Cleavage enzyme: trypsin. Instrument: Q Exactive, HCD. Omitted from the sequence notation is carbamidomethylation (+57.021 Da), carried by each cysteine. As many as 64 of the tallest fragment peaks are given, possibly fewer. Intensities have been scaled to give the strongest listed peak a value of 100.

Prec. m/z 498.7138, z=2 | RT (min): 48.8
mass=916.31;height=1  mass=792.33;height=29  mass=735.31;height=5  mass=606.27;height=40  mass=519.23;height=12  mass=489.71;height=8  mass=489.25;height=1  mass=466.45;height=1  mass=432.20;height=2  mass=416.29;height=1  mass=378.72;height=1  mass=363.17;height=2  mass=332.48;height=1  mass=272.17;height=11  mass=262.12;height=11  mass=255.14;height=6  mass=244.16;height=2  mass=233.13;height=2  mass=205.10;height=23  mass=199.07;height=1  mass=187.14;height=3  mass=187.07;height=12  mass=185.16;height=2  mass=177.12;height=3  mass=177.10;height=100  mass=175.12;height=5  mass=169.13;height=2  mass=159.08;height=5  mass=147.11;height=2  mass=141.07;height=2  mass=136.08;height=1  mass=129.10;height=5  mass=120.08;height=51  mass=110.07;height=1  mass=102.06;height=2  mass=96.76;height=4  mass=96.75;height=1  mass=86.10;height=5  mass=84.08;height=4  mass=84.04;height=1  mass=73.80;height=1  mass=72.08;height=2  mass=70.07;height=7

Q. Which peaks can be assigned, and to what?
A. 177.10: a2; 120.08: immonium F; 606.27: y5; 792.33: y7; 205.10: b2; 519.23: y4; 187.07: internal GE; 262.12: b3; 272.17: y2; 489.71: p-H2O(2+); 70.07: immonium P; 255.14: y2-NH3; 175.12: y1; 735.31: y6; 159.08: internal GE-CO; 102.06: immonium E; 432.20: y3; 84.04: immonium E-H2O

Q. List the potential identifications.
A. GFGESSCPR (confidence 99%)

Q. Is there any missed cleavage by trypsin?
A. No missed cleavages.

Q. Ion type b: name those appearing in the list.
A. b2 and b3.

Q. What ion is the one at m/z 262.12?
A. The ion b3 accounts for m/z 262.12: the first 3 residues (GFG), charge 1+.